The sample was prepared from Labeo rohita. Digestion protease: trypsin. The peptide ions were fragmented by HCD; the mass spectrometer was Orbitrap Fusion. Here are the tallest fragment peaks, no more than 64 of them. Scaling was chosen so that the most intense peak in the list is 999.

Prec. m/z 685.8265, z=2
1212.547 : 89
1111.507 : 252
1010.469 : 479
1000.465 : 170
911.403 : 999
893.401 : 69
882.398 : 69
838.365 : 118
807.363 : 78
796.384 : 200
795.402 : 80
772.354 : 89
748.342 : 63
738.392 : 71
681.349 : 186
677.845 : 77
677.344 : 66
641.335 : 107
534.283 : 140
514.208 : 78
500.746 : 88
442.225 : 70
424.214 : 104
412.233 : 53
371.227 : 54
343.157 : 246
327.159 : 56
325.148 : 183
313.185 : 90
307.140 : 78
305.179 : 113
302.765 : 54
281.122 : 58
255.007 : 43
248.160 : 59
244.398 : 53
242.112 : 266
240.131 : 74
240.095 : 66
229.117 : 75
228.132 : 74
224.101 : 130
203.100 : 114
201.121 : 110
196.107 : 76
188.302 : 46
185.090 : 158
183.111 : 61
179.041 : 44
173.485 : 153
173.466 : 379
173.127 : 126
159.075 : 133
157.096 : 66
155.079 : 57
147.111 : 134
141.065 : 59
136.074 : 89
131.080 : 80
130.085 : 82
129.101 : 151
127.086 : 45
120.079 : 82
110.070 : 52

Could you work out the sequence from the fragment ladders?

A precursor at m/z 685.8265 with charge 2+ means a neutral mass of 1369.638 Da.

The y series is read from the C-terminus and starts from water plus a proton (19.018):
y1 147.111: +128.093 = K
y2 248.160: +101.049 = T
y3 305.179: +57.019 = G
y5 534.283: +229.104 = a gap that could be Q + T
y6 681.349: +147.066 = F
y7 796.384: +115.035 = D
y8 911.403: +115.019 = D
y9 1010.469: +99.066 = V
y10 1111.507: +101.038 = T
Going from the last y ion to the whole peptide (MH+): 259.14 = a gap that could be K + M

What the steps support is {259.14}TVDDF{229.104}GTK; they leave the rest open.

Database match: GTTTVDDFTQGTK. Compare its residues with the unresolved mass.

The gap of 259.14 is GTT, calculated 259.117.
The gap of 229.104 is TQ, calculated 229.106.
Its calculated mass is 1369.636 Da, and the precursor gives 1369.638.

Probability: 0.99
Marked peaks: 911.40 y(8), 1010.47 y(9), 242.11 b(3)-H2O, 1111.51 y(10), 343.16 b(4)-H2O, 796.38 y(7), 681.35 y(6), 185.09 internal TT-H2O, 129.10 y(1)-H2O, 534.28 y(5), 147.11 y(1), 159.08 b(2), 173.13 internal TV-CO, 203.10 internal TT, 305.18 y(3), 201.12 internal TV, 120.08 imm(F), 130.09 y(1)-NH3, 131.08 a(2), 442.23 b(5)-H2O, 893.40 y(8)-H2O, 183.11 internal TV-H2O, 248.16 y(2), 141.07 b(2)-H2O